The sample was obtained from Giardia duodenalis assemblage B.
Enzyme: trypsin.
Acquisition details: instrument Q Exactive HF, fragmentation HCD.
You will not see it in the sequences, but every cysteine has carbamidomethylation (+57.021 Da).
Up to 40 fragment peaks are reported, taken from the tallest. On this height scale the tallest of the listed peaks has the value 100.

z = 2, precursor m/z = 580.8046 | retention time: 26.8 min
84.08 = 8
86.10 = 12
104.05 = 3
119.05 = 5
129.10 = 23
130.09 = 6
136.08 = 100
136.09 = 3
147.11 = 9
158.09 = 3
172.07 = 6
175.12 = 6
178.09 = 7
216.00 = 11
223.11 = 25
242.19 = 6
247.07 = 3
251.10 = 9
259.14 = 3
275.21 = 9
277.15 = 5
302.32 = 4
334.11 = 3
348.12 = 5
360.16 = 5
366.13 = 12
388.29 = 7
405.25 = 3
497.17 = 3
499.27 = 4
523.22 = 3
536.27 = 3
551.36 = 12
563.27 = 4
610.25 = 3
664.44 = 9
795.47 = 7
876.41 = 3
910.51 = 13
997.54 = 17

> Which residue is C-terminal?
Lysine, symbol K.

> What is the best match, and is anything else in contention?
YSDMIYLKK
Confidence: 0.99

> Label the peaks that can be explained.
84.08,immonium K-NH3
86.10,immonium L/I
104.05,immonium M
129.10,y1-H2O
130.09,y1-NH3
136.08,immonium Y
147.11,y1
223.11,a2
242.19,internal LK
247.07,internal DM
251.10,b2
275.21,y2
277.15,internal IY
334.11,internal SDM
348.12,b3-H2O
360.16,internal DMI
366.13,b3
388.29,y3
405.25,internal YLK
497.17,b4
499.27,y8²⁺
523.22,internal DMIY
551.36,y4
610.25,b5
664.44,y5
795.47,y6
910.51,y7
997.54,y8

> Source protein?
fructose-bisphosphate aldolase (QR46_0069, A0A132P0R7), residues 70 to 78.

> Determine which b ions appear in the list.
b2, b3, b4 and b5.

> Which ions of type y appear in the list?
y1, y2, y3, y4, y5, y6, y7 and y8.

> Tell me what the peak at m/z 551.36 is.
It is y4 at m/z 551.36: the last 4 residues (YLKK), charge 1+.